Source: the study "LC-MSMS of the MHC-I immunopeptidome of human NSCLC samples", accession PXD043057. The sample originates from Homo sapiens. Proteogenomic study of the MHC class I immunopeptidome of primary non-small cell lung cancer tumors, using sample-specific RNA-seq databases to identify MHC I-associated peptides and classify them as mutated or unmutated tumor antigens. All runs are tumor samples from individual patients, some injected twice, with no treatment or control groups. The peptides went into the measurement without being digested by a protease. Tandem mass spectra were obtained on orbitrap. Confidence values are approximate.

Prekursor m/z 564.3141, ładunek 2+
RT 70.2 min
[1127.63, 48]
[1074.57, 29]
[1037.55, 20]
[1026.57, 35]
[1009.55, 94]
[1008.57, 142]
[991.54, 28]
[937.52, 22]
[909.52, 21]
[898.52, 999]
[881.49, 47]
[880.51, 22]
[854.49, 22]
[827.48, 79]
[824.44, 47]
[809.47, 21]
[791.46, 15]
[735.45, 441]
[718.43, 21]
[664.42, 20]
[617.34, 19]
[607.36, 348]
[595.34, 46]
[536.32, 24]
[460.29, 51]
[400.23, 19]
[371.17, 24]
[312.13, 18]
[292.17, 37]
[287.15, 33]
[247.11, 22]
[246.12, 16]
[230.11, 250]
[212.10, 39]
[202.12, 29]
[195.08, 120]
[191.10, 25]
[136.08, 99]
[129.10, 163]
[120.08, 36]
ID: TQYKFRLTA, 99%
Explained intensity: 78% | Bond coverage: 7 of 8 | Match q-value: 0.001 | Species: Homo sapiens | Measured neutral mass: 1126.614 Da
Peak identities:
ion	m/z
y2 +TA	191.10
y4 +RL	460.29
y5 +F	607.36
y6 +K	735.45
y7 +Y	898.52
y8 +Q	1026.57
b2 +TQ	230.11
b6	824.44
y6-NH3	718.43
y7-H2O	880.51
y7-NH3	881.49
y8-H2O	1008.57
y8-NH3	1009.55
b2-H2O	212.10
a2	202.12
int YK	292.17
int YKFR	595.34
imm F	120.08
imm Y	136.08